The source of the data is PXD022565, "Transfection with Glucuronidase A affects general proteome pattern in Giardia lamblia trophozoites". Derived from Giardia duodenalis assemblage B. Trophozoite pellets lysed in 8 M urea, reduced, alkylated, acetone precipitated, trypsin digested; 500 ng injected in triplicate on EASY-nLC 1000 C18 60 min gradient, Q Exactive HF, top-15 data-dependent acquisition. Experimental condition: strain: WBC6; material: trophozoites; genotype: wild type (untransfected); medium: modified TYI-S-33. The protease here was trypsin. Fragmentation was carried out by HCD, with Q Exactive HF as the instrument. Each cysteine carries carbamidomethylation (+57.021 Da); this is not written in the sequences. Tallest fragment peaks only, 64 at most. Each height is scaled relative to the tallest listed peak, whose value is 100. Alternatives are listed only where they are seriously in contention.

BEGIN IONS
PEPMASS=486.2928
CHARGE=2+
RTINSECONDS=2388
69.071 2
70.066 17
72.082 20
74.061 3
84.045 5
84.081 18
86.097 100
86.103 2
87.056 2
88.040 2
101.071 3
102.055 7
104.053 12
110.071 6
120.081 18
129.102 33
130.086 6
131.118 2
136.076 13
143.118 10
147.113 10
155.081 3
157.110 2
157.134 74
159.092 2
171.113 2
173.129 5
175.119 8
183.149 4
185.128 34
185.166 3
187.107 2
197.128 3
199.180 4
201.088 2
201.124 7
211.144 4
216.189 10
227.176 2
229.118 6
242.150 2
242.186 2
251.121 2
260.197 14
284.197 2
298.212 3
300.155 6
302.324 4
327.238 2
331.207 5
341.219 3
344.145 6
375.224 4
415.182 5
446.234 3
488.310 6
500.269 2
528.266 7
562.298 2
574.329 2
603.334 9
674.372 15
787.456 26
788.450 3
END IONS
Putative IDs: {"AILADLDLK": "almost certain"}
Mods: none
Formula: C44H78N10O14
Mass error: +1.2 ppm
Matched intensity: 65%
Precursor neutral mass: 970.571 Da
Order taken from the database: A1-I2
Annotated peaks: 86.097 is imm L/I | 157.134 is a2 | 185.128 is b2 | 129.102 is y1-H2O | 787.456 is y7 | 84.081 is imm K-NH3 | 674.372 is y6 | 260.197 is y2 | 147.113 is y1 | 603.334 is y5 | 201.124 is internal DL-CO | 488.310 is y4 | 130.086 is y1-NH3 | 300.155 is internal LAD | 229.118 is internal DL | 344.145 is internal DLD | 415.182 is internal ADLD | 375.224 is y3 | 199.180 is internal IL-CO | 298.212 is b3 | 227.176 is internal IL | 242.186 is y2-H2O | 88.040 is imm D